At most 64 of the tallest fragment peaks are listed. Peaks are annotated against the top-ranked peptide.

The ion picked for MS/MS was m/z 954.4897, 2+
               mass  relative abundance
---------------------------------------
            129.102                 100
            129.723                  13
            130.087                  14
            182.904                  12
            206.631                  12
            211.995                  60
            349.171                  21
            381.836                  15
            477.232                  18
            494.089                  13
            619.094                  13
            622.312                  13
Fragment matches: 349.171 is y3 +SDK | 477.232 is y4 +Q | 129.102 is y1-H2O | 130.087 is y1-NH3
Best hit: KITTNEQFNELIQSDK
How sure: toss-up, 60%
Other possibilities: other [toss-up, 40%]

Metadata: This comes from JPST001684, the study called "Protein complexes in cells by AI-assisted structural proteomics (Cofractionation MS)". The sample derives from Bacillus subtilis subsp. subtilis str. 168. Sample details: strain: 168. The enzyme used for digestion was trypsin. The mass spectrometer used for acquisition was Q Exactive.